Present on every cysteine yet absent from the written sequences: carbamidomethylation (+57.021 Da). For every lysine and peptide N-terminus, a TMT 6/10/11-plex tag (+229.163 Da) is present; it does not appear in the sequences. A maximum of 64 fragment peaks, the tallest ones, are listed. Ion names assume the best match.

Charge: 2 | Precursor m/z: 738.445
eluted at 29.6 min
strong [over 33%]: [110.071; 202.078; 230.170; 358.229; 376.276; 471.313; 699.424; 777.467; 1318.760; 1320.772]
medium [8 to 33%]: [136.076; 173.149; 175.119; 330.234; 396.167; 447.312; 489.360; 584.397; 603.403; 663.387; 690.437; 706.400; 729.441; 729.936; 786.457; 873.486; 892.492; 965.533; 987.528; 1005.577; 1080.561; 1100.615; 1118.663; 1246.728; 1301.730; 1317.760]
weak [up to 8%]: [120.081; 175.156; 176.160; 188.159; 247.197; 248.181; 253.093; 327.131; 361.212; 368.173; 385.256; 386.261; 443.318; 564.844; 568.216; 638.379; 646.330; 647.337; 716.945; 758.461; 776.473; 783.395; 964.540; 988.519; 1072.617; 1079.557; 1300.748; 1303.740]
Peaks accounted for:
- 230.170: whole tag
- 699.424: b4
- 358.229: b1
- 777.467: y5
- 376.276: y1
- 471.313: b2
- 892.492: y6
- 1118.663: y8
- 1005.577: y7
- 729.936: p-NH3 2+
- 330.234: a1
- 584.397: b3
- 987.528: b7
- 729.441: p-H2O 2+
- 489.360: y2
- 1100.615: b8
- 603.403: y3
- 690.437: y4
- 873.486: b6
- 786.457: b5
- 443.318: a2
- 1072.617: a8
- 758.461: a5
Best hit: QLLDSSNLK [99%]
Chemical formula: C59[13C]8H116N14[15N]2O20
Theoretical neutral mass: 1474.8761 Da
Cleavages seen: 8 of 8
Neutral mass: 1474.875 Da
Order taken from the database: none

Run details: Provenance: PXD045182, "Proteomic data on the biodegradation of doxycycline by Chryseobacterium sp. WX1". This sample is of Chryseobacterium sp. P567 origin. The sample: strain: WX1; material: cells; time: 24 h; medium: doxycycline degradation medium. The protease here was trypsin. Run on Orbitrap Exploris 480, fragmented with HCD.